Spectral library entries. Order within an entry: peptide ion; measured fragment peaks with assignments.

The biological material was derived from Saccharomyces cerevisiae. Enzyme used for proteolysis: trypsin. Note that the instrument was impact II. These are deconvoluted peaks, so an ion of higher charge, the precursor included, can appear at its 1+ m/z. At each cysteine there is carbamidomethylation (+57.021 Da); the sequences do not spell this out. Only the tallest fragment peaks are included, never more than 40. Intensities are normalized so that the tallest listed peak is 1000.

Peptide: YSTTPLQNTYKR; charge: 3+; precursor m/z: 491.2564
1. [211.139,25]
2. [223.109,93] = a2
3. [228.172,23]
4. [233.091,32] = b2-H2O
5. [251.100,92] = b2
6. [272.119,60]
7. [299.174,24]
8. [312.192,22] = internal TPL
9. [334.138,61] = b3-H2O
10. [390.522,22]
11. [405.216,48] = y6²⁺
12. [416.262,22]
13. [435.187,28] = b4-H2O
14. [444.237,23]
15. [458.241,24]
16. [461.759,31] = y7²⁺
17. [462.261,37]
18. [466.277,44] = y3
19. [501.283,30] = y8-H2O²⁺
20. [561.792,26]
21. [567.321,58] = y4
22. [628.333,47]
23. [664.341,48] = y5-NH3
24. [681.365,168] = y5
25. [792.402,116] = y6-NH3
26. [809.427,250] = y6
27. [922.511,113] = y7
28. [1002.529,146] = y8-NH3
29. [1019.562,1000] = y8
30. [1076.584,26]
31. [1102.603,82] = y9-H2O
32. [1120.608,172] = y9
33. [1131.588,25]
34. [1159.618,31]
35. [1185.625,39]
36. [1217.536,30]
37. [1220.656,44]
38. [1272.665,37]
39. [1273.662,49]
40. [1961.540,49]
Assignment confidence: 99%